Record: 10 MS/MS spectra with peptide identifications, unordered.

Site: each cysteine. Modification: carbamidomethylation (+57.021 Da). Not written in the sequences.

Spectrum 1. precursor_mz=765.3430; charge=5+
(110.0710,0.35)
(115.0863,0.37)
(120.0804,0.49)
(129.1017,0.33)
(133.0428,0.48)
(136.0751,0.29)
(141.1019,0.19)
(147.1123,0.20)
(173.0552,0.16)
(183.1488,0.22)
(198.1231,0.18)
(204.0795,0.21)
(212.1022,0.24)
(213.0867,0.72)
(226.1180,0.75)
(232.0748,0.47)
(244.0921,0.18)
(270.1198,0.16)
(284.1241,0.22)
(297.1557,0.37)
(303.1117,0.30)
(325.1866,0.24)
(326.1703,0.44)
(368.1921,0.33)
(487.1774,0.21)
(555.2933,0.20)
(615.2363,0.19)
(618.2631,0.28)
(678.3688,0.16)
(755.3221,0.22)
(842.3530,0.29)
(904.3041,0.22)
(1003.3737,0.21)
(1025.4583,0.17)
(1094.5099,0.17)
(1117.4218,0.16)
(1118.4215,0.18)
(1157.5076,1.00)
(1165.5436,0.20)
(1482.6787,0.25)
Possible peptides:
1. GDQDAGACEVNPLACLPQAAACAPDLPAFSHGGFSHN, 90%
Cleavages seen: 12 of 36
Measured neutral mass: 3821.679 Da
Ions assigned:
(110.0710,0.35) = imm(H)
(115.0863,0.37) = n/a
(120.0804,0.49) = imm(F)
(129.1017,0.33) = n/a
(133.0428,0.48) = imm(C(cam))
(136.0751,0.29) = n/a
(141.1019,0.19) = n/a
(147.1123,0.20) = n/a
(173.0552,0.16) = b2
(183.1488,0.22) = n/a
(198.1231,0.18) = n/a
(204.0795,0.21) = n/a
(212.1022,0.24) = n/a
(213.0867,0.72) = n/a
(226.1180,0.75) = n/a
(232.0748,0.47) = n/a
(244.0921,0.18) = internal-DAG
(270.1198,0.16) = y2
(284.1241,0.22) = internal-APD
(297.1557,0.37) = internal-PQA
(303.1117,0.30) = internal-AAC
(325.1866,0.24) = internal-NPL
(326.1703,0.44) = internal-PDL
(368.1921,0.33) = internal-PQAA
(487.1774,0.21) = b5
(555.2933,0.20) = internal-PLACL
(615.2363,0.19) = b7
(618.2631,0.28) = y6
(678.3688,0.16) = n/a
(755.3221,0.22) = y7
(842.3530,0.29) = y8
(904.3041,0.22) = b9
(1003.3737,0.21) = b10
(1025.4583,0.17) = n/a
(1094.5099,0.17) = n/a
(1117.4218,0.16) = b11
(1118.4215,0.18) = b11+i
(1157.5076,1.00) = y11
(1165.5436,0.20) = n/a
(1482.6787,0.25) = y14

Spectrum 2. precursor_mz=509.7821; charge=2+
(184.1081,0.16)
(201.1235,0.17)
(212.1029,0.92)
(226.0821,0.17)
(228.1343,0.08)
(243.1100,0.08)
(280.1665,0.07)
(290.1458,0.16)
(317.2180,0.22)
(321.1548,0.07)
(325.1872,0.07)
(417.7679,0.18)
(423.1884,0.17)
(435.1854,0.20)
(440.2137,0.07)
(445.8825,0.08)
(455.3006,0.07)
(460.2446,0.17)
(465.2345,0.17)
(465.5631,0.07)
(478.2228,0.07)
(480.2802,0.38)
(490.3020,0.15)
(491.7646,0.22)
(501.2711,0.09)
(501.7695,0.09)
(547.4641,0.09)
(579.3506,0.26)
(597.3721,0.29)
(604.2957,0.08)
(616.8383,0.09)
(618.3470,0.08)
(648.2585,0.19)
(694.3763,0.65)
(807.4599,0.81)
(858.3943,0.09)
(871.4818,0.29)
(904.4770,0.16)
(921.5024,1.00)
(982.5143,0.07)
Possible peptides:
1. PNIDVYGIK, 99%
Cleavages seen: 6 of 8
Measured neutral mass: 1017.550 Da
Ions assigned:
(184.1081,0.16) = a2
(201.1235,0.17) = n/a
(212.1029,0.92) = b2
(226.0821,0.17) = n/a
(228.1343,0.08) = internal-NI
(243.1100,0.08) = n/a
(280.1665,0.07) = n/a
(290.1458,0.16) = n/a
(317.2180,0.22) = y3
(321.1548,0.07) = n/a
(325.1872,0.07) = b3
(417.7679,0.18) = n/a
(423.1884,0.17) = b4-NH3
(435.1854,0.20) = internal-DVYG
(440.2137,0.07) = b4
(445.8825,0.08) = n/a
(455.3006,0.07) = n/a
(460.2446,0.17) = n/a
(465.2345,0.17) = n/a
(465.5631,0.07) = n/a
(478.2228,0.07) = n/a
(480.2802,0.38) = y4
(490.3020,0.15) = n/a
(491.7646,0.22) = n/a
(501.2711,0.09) = p-NH3(2+)
(501.7695,0.09) = p-NH3(2+)+i
(547.4641,0.09) = n/a
(579.3506,0.26) = y5
(597.3721,0.29) = n/a
(604.2957,0.08) = n/a
(616.8383,0.09) = n/a
(618.3470,0.08) = n/a
(648.2585,0.19) = n/a
(694.3763,0.65) = y6
(807.4599,0.81) = y7
(858.3943,0.09) = n/a
(871.4818,0.29) = n/a
(904.4770,0.16) = y8-NH3
(921.5024,1.00) = y8
(982.5143,0.07) = n/a

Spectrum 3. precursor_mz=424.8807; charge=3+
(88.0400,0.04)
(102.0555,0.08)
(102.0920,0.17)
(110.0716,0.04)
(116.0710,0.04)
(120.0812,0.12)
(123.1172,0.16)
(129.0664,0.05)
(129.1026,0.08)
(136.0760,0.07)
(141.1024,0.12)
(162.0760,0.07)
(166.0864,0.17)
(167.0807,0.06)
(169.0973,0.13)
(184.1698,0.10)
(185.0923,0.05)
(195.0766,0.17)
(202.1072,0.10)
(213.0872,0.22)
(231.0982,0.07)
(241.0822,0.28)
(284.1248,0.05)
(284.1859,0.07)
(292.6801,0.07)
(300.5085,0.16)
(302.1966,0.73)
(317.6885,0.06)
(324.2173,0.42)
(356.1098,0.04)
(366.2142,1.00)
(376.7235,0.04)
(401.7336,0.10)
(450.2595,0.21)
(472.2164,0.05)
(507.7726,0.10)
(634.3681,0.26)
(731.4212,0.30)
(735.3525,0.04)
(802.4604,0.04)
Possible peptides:
1. EEDPAPPKRSF, 99%
Cleavages seen: 6 of 10
Measured neutral mass: 1271.620 Da
Ions assigned:
(88.0400,0.04) = imm(D)
(102.0555,0.08) = a1
(102.0920,0.17) = n/a
(110.0716,0.04) = n/a
(116.0710,0.04) = n/a
(120.0812,0.12) = imm(F)
(123.1172,0.16) = n/a
(129.0664,0.05) = n/a
(129.1026,0.08) = n/a
(136.0760,0.07) = n/a
(141.1024,0.12) = internal-PA-CO
(162.0760,0.07) = n/a
(166.0864,0.17) = y1
(167.0807,0.06) = n/a
(169.0973,0.13) = internal-PA
(184.1698,0.10) = n/a
(185.0923,0.05) = internal-DP-CO
(195.0766,0.17) = n/a
(202.1072,0.10) = n/a
(213.0872,0.22) = internal-DP
(231.0982,0.07) = a2
(241.0822,0.28) = b2-H2O
(284.1248,0.05) = internal-DPA
(284.1859,0.07) = n/a
(292.6801,0.07) = n/a
(300.5085,0.16) = y8(3+)
(302.1966,0.73) = n/a
(317.6885,0.06) = y5(2+)
(324.2173,0.42) = n/a
(356.1098,0.04) = b3-H2O
(366.2142,1.00) = y6(2+)
(376.7235,0.04) = n/a
(401.7336,0.10) = y7(2+)
(450.2595,0.21) = y8(2+)
(472.2164,0.05) = n/a
(507.7726,0.10) = y9(2+)
(634.3681,0.26) = y5
(731.4212,0.30) = y6
(735.3525,0.04) = n/a
(802.4604,0.04) = y7

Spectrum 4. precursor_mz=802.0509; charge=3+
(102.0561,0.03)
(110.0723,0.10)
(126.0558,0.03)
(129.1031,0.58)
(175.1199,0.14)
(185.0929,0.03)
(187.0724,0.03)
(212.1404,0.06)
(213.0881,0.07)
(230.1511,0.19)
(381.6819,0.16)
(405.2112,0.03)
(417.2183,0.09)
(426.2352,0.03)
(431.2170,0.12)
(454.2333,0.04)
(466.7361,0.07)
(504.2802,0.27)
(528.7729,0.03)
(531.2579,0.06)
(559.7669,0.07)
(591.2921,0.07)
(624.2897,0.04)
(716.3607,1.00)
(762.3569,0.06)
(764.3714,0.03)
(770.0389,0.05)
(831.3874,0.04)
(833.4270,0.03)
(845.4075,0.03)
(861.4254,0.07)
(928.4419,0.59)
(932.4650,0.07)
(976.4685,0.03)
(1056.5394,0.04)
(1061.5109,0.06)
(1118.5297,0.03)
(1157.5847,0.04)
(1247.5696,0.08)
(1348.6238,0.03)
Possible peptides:
1. PPTSAHGNVAEGETKPDPDVTER, 99%
Cleavages seen: 15 of 22
Measured neutral mass: 2403.131 Da
Ions assigned:
(102.0561,0.03) = imm(E)
(110.0723,0.10) = imm(H)
(126.0558,0.03) = n/a
(129.1031,0.58) = n/a
(175.1199,0.14) = y1
(185.0929,0.03) = internal-PD-CO
(187.0724,0.03) = internal-EG
(212.1404,0.06) = internal-TK-H2O
(213.0881,0.07) = internal-PD
(230.1511,0.19) = internal-TK
(381.6819,0.16) = b8(2+)
(405.2112,0.03) = y3
(417.2183,0.09) = n/a
(426.2352,0.03) = a5
(431.2170,0.12) = b9(2+)
(454.2333,0.04) = b5
(466.7361,0.07) = b10(2+)
(504.2802,0.27) = y4
(528.7729,0.03) = y9(2+)
(531.2579,0.06) = b11(2+)
(559.7669,0.07) = b12(2+)
(591.2921,0.07) = b6
(624.2897,0.04) = b13(2+)
(716.3607,1.00) = y6
(762.3569,0.06) = b8
(764.3714,0.03) = n/a
(770.0389,0.05) = n/a
(831.3874,0.04) = y7
(833.4270,0.03) = a9
(845.4075,0.03) = n/a
(861.4254,0.07) = b9
(928.4419,0.59) = y8
(932.4650,0.07) = b10
(976.4685,0.03) = n/a
(1056.5394,0.04) = y9
(1061.5109,0.06) = b11
(1118.5297,0.03) = b12
(1157.5847,0.04) = y10
(1247.5696,0.08) = b13
(1348.6238,0.03) = b14

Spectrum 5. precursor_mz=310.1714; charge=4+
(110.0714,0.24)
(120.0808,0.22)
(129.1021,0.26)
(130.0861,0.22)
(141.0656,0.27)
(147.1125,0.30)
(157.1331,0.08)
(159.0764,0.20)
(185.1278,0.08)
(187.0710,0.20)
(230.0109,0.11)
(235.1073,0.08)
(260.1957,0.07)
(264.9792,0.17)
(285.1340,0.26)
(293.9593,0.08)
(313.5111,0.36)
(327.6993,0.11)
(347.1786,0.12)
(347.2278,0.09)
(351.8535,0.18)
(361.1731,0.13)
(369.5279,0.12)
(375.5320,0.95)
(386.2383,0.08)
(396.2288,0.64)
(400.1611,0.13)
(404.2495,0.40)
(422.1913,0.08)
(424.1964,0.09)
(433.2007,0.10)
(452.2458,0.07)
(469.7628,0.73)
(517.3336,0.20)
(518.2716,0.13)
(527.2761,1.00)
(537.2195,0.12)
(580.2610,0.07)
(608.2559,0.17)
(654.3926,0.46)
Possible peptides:
1. LADFHHIGSIK, 99%
Cleavages seen: 10 of 10
Measured neutral mass: 1236.656 Da
Ions assigned:
(110.0714,0.24) = imm(H)
(120.0808,0.22) = imm(F)
(129.1021,0.26) = y1-H2O
(130.0861,0.22) = y1-NH3
(141.0656,0.27) = n/a
(147.1125,0.30) = y1
(157.1331,0.08) = a2
(159.0764,0.20) = internal-AD-CO
(185.1278,0.08) = b2
(187.0710,0.20) = internal-AD
(230.0109,0.11) = n/a
(235.1073,0.08) = n/a
(260.1957,0.07) = y2
(264.9792,0.17) = n/a
(285.1340,0.26) = internal-FH
(293.9593,0.08) = n/a
(313.5111,0.36) = y8(3+)
(327.6993,0.11) = y6(2+)
(347.1786,0.12) = n/a
(347.2278,0.09) = y3
(351.8535,0.18) = y9(3+)
(361.1731,0.13) = b6(2+)
(369.5279,0.12) = n/a
(375.5320,0.95) = y10(3+)
(386.2383,0.08) = y4-H2O
(396.2288,0.64) = y7(2+)
(400.1611,0.13) = internal-DFH
(404.2495,0.40) = y4
(422.1913,0.08) = internal-FHH
(424.1964,0.09) = n/a
(433.2007,0.10) = n/a
(452.2458,0.07) = n/a
(469.7628,0.73) = y8(2+)
(517.3336,0.20) = y5
(518.2716,0.13) = y9-H2O(2+)
(527.2761,1.00) = y9(2+)
(537.2195,0.12) = internal-DFHH
(580.2610,0.07) = n/a
(608.2559,0.17) = n/a
(654.3926,0.46) = y6

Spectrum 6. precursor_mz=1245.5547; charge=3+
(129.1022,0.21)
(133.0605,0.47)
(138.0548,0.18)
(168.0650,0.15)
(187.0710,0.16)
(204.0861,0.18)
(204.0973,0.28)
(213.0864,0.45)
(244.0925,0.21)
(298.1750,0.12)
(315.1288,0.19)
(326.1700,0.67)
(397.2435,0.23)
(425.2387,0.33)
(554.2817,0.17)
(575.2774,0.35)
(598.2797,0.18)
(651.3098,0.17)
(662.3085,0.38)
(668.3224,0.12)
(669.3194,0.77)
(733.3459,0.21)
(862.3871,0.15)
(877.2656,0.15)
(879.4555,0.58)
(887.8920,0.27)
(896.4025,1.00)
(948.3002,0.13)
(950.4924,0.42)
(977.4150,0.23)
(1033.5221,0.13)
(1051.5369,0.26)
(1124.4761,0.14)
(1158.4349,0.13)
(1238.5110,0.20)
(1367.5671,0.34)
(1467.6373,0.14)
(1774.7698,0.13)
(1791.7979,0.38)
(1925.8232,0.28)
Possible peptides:
1. QSVDGKAPLATGEDDDDEVPDLVENFDEASKNEAN at M+1, 90%
Cleavages seen: 10 of 34
Measured neutral mass: 3733.642 Da (M+1 peak)
Ions assigned:
(129.1022,0.21) = n/a
(133.0605,0.47) = y1
(138.0548,0.18) = n/a
(168.0650,0.15) = n/a
(187.0710,0.16) = y2-NH3
(204.0861,0.18) = n/a
(204.0973,0.28) = y2
(213.0864,0.45) = internal-PD
(244.0925,0.21) = internal-EN
(298.1750,0.12) = n/a
(315.1288,0.19) = y3-H2O
(326.1700,0.67) = internal-EVP
(397.2435,0.23) = n/a
(425.2387,0.33) = internal-VPDL
(554.2817,0.17) = internal-PDLVE
(575.2774,0.35) = y5
(598.2797,0.18) = b6-NH3
(651.3098,0.17) = n/a
(662.3085,0.38) = y6
(668.3224,0.12) = internal-PDLVEN
(669.3194,0.77) = b7-NH3
(733.3459,0.21) = y7
(862.3871,0.15) = y8
(877.2656,0.15) = n/a
(879.4555,0.58) = b9-NH3
(887.8920,0.27) = y16-NH3(2+)
(896.4025,1.00) = y16(2+)
(948.3002,0.13) = n/a
(950.4924,0.42) = b10-NH3
(977.4150,0.23) = y9
(1033.5221,0.13) = n/a
(1051.5369,0.26) = b11-NH3
(1124.4761,0.14) = y10
(1158.4349,0.13) = n/a
(1238.5110,0.20) = n/a
(1367.5671,0.34) = y12
(1467.6373,0.14) = n/a
(1774.7698,0.13) = y16-NH3
(1791.7979,0.38) = y16
(1925.8232,0.28) = b19-NH3

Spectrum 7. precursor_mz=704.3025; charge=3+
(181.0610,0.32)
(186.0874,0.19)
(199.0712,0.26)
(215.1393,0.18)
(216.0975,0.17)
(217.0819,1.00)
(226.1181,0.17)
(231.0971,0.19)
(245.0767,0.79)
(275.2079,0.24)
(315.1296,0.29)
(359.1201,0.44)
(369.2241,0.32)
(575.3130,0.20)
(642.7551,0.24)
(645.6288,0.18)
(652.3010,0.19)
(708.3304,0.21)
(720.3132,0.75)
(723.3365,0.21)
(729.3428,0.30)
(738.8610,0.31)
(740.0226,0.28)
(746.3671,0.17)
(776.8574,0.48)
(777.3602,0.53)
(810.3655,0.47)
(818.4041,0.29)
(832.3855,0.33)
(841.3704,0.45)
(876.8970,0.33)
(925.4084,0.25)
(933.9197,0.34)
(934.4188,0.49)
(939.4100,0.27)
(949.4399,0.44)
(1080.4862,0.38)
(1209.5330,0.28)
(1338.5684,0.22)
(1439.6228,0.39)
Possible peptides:
1. DENAEITEEMMDQANDKK, 99%
Cleavages seen: 12 of 17
Measured neutral mass: 2109.886 Da
Ions assigned:
(181.0610,0.32) = n/a
(186.0874,0.19) = internal-NA
(199.0712,0.26) = n/a
(215.1393,0.18) = internal-IT
(216.0975,0.17) = n/a
(217.0819,1.00) = a2
(226.1181,0.17) = n/a
(231.0971,0.19) = internal-TE
(245.0767,0.79) = b2
(275.2079,0.24) = y2
(315.1296,0.29) = internal-ENA
(359.1201,0.44) = b3
(369.2241,0.32) = n/a
(575.3130,0.20) = y5
(642.7551,0.24) = n/a
(645.6288,0.18) = n/a
(652.3010,0.19) = n/a
(708.3304,0.21) = n/a
(720.3132,0.75) = y12(2+)
(723.3365,0.21) = n/a
(729.3428,0.30) = n/a
(738.8610,0.31) = n/a
(740.0226,0.28) = n/a
(746.3671,0.17) = n/a
(776.8574,0.48) = y13(2+)
(777.3602,0.53) = y13(2+)+i
(810.3655,0.47) = n/a
(818.4041,0.29) = y7
(832.3855,0.33) = n/a
(841.3704,0.45) = y14(2+)
(876.8970,0.33) = y15(2+)
(925.4084,0.25) = y16-NH3(2+)
(933.9197,0.34) = y16(2+)
(934.4188,0.49) = y16(2+)+i
(939.4100,0.27) = n/a
(949.4399,0.44) = y8
(1080.4862,0.38) = y9
(1209.5330,0.28) = y10
(1338.5684,0.22) = y11
(1439.6228,0.39) = y12

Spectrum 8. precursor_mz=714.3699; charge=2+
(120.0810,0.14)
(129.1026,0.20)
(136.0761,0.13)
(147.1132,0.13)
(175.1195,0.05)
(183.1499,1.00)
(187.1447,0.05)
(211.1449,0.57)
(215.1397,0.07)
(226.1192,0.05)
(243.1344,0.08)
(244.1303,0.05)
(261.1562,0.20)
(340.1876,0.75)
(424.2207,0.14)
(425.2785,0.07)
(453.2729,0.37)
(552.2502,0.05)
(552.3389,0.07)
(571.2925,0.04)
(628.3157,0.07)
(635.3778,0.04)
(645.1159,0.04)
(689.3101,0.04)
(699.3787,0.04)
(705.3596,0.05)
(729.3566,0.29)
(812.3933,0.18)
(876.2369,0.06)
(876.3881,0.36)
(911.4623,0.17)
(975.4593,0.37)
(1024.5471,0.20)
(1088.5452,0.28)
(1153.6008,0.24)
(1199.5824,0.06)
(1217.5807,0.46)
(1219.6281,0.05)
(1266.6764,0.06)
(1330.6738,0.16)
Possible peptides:
1. PLELVM(ox)TGFYNK, 99%
Cleavages seen: 11 of 11
Measured neutral mass: 1426.725 Da
Ions assigned:
(120.0810,0.14) = imm(F)
(129.1026,0.20) = y1-H2O
(136.0761,0.13) = imm(Y)
(147.1132,0.13) = y1
(175.1195,0.05) = n/a
(183.1499,1.00) = a2
(187.1447,0.05) = n/a
(211.1449,0.57) = b2
(215.1397,0.07) = internal-LE-CO
(226.1192,0.05) = n/a
(243.1344,0.08) = internal-LE
(244.1303,0.05) = y2-NH3
(261.1562,0.20) = y2
(340.1876,0.75) = b3
(424.2207,0.14) = y3
(425.2785,0.07) = a4
(453.2729,0.37) = b4
(552.2502,0.05) = n/a
(552.3389,0.07) = b5
(571.2925,0.04) = y4
(628.3157,0.07) = y5
(635.3778,0.04) = b6-CH4SO
(645.1159,0.04) = n/a
(689.3101,0.04) = n/a
(699.3787,0.04) = b6
(705.3596,0.05) = p-H2O(2+)
(729.3566,0.29) = y6
(812.3933,0.18) = y7-CH4SO
(876.2369,0.06) = n/a
(876.3881,0.36) = y7
(911.4623,0.17) = y8-CH4SO
(975.4593,0.37) = y8
(1024.5471,0.20) = y9-CH4SO
(1088.5452,0.28) = y9
(1153.6008,0.24) = n/a
(1199.5824,0.06) = y10-H2O
(1217.5807,0.46) = y10
(1219.6281,0.05) = n/a
(1266.6764,0.06) = y11-CH4SO
(1330.6738,0.16) = y11

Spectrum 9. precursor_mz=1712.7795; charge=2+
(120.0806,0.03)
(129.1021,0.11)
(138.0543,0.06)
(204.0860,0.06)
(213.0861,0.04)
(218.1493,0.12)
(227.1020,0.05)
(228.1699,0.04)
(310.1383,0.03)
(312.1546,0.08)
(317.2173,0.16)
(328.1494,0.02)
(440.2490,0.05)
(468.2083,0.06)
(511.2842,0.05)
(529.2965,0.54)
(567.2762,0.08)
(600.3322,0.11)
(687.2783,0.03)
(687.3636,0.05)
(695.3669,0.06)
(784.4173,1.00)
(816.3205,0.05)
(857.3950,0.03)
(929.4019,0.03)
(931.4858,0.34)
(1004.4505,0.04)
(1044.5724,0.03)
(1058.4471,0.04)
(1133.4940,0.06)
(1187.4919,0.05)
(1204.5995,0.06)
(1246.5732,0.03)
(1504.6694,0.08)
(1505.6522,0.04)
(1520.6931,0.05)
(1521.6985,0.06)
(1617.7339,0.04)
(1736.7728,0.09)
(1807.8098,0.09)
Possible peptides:
1. IGFPETTEEELEEIASENSDCIFPSAPDVKA, 99%
Cleavages seen: 17 of 30
Measured neutral mass: 3423.544 Da
Ions assigned:
(120.0806,0.03) = imm(F)
(129.1021,0.11) = n/a
(138.0543,0.06) = n/a
(204.0860,0.06) = n/a
(213.0861,0.04) = internal-PD
(218.1493,0.12) = y2
(227.1020,0.05) = internal-PE
(228.1699,0.04) = internal-VK
(310.1383,0.03) = internal-PET-H2O
(312.1546,0.08) = internal-PDV
(317.2173,0.16) = y3
(328.1494,0.02) = internal-PET
(440.2490,0.05) = internal-PDVK
(468.2083,0.06) = internal-PSAPD
(511.2842,0.05) = y5-H2O
(529.2965,0.54) = y5
(567.2762,0.08) = internal-PSAPDV
(600.3322,0.11) = y6
(687.2783,0.03) = internal-PETTEE
(687.3636,0.05) = y7
(695.3669,0.06) = n/a
(784.4173,1.00) = y8
(816.3205,0.05) = n/a
(857.3950,0.03) = b8-H2O
(929.4019,0.03) = n/a
(931.4858,0.34) = y9
(1004.4505,0.04) = b9
(1044.5724,0.03) = y10
(1058.4471,0.04) = n/a
(1133.4940,0.06) = b10
(1187.4919,0.05) = n/a
(1204.5995,0.06) = y11
(1246.5732,0.03) = b11
(1504.6694,0.08) = b13
(1505.6522,0.04) = y27(2+)
(1520.6931,0.05) = y14
(1521.6985,0.06) = y14+i
(1617.7339,0.04) = b14
(1736.7728,0.09) = y16
(1807.8098,0.09) = y17

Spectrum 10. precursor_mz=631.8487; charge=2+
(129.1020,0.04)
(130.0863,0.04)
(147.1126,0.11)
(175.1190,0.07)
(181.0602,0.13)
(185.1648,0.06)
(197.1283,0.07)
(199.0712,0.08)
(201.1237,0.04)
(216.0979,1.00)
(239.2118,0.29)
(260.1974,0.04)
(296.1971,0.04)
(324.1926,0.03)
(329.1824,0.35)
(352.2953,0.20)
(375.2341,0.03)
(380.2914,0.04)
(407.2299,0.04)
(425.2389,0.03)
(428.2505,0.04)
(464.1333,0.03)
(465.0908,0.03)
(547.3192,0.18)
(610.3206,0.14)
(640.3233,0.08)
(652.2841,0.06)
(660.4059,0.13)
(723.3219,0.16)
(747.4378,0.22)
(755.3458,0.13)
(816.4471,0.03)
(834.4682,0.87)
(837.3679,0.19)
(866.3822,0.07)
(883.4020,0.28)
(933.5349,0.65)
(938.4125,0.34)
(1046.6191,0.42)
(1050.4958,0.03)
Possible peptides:
1. SQIVSSITASLR at M+1, 90%
Cleavages seen: 9 of 11
Measured neutral mass: 1261.683 Da (M+1 peak)
Ions assigned:
(129.1020,0.04) = n/a
(130.0863,0.04) = n/a
(147.1126,0.11) = n/a
(175.1190,0.07) = y1
(181.0602,0.13) = n/a
(185.1648,0.06) = n/a
(197.1283,0.07) = n/a
(199.0712,0.08) = b2-NH3
(201.1237,0.04) = internal-SI
(216.0979,1.00) = b2
(239.2118,0.29) = n/a
(260.1974,0.04) = n/a
(296.1971,0.04) = n/a
(324.1926,0.03) = n/a
(329.1824,0.35) = b3
(352.2953,0.20) = n/a
(375.2341,0.03) = y3
(380.2914,0.04) = n/a
(407.2299,0.04) = n/a
(425.2389,0.03) = n/a
(428.2505,0.04) = b4
(464.1333,0.03) = n/a
(465.0908,0.03) = n/a
(547.3192,0.18) = y5
(610.3206,0.14) = n/a
(640.3233,0.08) = n/a
(652.2841,0.06) = n/a
(660.4059,0.13) = y6
(723.3219,0.16) = n/a
(747.4378,0.22) = y7
(755.3458,0.13) = n/a
(816.4471,0.03) = b8
(834.4682,0.87) = y8
(837.3679,0.19) = n/a
(866.3822,0.07) = n/a
(883.4020,0.28) = n/a
(933.5349,0.65) = y9
(938.4125,0.34) = n/a
(1046.6191,0.42) = y10
(1050.4958,0.03) = n/a

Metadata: The sample was obtained from Homo sapiens. Fragmentation type: HCD.